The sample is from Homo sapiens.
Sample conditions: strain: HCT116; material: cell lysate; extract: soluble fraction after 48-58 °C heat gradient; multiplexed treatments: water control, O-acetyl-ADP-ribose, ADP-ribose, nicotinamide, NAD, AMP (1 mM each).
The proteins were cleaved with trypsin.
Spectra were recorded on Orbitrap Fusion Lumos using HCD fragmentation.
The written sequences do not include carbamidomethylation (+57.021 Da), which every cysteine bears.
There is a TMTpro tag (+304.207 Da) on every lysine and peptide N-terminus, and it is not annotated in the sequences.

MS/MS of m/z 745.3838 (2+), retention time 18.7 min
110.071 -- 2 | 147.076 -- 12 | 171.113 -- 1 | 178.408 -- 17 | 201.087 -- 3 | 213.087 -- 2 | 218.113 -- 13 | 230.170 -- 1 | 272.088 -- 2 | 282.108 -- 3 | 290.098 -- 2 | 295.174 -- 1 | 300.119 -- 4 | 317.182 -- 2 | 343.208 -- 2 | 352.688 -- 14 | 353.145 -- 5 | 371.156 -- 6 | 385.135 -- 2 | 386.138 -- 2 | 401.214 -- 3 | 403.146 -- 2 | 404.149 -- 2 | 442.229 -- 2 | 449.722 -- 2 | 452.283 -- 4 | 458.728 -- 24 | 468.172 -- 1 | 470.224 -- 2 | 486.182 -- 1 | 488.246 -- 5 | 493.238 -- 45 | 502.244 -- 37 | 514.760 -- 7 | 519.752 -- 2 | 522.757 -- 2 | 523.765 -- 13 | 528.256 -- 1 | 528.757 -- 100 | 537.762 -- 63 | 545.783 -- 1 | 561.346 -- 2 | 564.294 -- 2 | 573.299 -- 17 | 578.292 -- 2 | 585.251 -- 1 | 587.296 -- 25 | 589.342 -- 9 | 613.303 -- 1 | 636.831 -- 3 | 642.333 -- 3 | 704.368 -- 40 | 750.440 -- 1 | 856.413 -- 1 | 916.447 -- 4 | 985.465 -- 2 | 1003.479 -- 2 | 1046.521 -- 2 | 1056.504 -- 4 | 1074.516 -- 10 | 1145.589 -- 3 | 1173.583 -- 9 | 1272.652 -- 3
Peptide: FHDPDSAVVAQ (almost certain)
PTMs: only the fixed ones; Chemical formula: C60[13C]7H101N15[15N]2O21; Precursor error: -0.2 ppm; Intensity explained: 79%; Bond coverage: 9 of 10; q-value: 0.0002; Species: Homo sapiens
Annotated peaks:
m/z 147.076: y1
m/z 218.113: y2
m/z 317.182: y3
m/z 452.283: b1
m/z 589.342: b2
m/z 704.368: b3
m/z 916.447: b5
m/z 458.728: b5(2+)
m/z 1003.479: b6
m/z 502.244: b6(2+)
m/z 1074.516: b7
m/z 537.762: b7(2+)
m/z 1173.583: b8
m/z 587.296: b8(2+)
m/z 1272.652: b9
m/z 636.831: b9(2+)
m/z 201.087: y2-NH3
m/z 449.722: b5-H2O(2+)
m/z 985.465: b6-H2O
m/z 493.238: b6-H2O(2+)
m/z 1056.504: b7-H2O
m/z 528.757: b7-H2O(2+)
m/z 578.292: b8-H2O(2+)
m/z 561.346: a2
m/z 1046.521: a7
m/z 1145.589: a8
m/z 171.113: internal AV
m/z 213.087: internal DP
m/z 282.108: internal PDS-H2O
m/z 300.119: internal PDS
m/z 371.156: internal PDSA
m/z 470.224: internal PDSAV
m/z 110.071: imm(H)